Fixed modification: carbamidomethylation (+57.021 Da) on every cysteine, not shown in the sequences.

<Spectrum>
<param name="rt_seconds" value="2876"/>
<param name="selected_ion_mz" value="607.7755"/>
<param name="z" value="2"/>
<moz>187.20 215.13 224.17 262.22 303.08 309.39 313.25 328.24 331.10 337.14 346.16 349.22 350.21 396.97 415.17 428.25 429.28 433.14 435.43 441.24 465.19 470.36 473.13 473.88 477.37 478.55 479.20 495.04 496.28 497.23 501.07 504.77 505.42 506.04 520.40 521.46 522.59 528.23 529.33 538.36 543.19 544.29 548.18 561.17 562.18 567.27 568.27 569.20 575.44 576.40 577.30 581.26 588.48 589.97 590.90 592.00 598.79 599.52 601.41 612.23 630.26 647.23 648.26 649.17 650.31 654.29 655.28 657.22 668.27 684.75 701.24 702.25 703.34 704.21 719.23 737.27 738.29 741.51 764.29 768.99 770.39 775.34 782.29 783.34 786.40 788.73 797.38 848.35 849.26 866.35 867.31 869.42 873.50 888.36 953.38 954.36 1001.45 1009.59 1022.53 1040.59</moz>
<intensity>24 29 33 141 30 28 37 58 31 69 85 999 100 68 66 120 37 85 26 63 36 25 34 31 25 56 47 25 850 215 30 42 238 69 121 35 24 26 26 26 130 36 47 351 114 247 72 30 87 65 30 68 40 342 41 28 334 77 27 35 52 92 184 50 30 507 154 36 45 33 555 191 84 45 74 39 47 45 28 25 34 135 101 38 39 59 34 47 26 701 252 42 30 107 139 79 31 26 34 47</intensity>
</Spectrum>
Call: (pyro)-QFSSQSAFSSR, probability 99%
Modifications: cyclisation to pyroglutamate on the N-terminus
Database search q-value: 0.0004
Organism: Mus musculus
Measured neutral mass: 1213.536 Da
Residues the ladder does not order: Q1-S3, S10-R11
Matched peaks:
| m/z | ion |
|---|---|
| 262.22 | y2 |
| 349.22 | y3 |
| 496.28 | y4 |
| 567.27 | y5 |
| 654.29 | y6 |
| 782.29 | y7 |
| 869.42 | y8 |
| 346.16 | b3 |
| 433.14 | b4 |
| 561.17 | b5 |
| 648.26 | b6 |
| 719.23 | b7 |
| 866.35 | b8 |
| 953.38 | b9 |
| 415.17 | b4-H2O |
| 543.19 | b5-H2O |
| 630.26 | b6-H2O |
| 701.24 | b7-H2O |
| 848.35 | b8-H2O |
| 598.79 | parent-H2O²⁺ |
| 350.21 | y3 13C |
| 497.23 | y4 13C |
| 544.29 | b5-H2O 13C |
| 562.18 | b5 13C |
| 568.27 | y5 13C |
| 649.17 | b6 13C |
| 655.28 | y6 13C |
| 783.34 | y7 13C |
| 867.31 | b8 13C |
| 954.36 | b9 13C |

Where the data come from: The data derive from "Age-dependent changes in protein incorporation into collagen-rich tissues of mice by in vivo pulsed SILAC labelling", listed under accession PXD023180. In terms of species, the sample is from Mus musculus. The proteins had been digested by trypsin. Frag. method: CID. Fragment masses are of low resolution, good to about 0.5 m/z.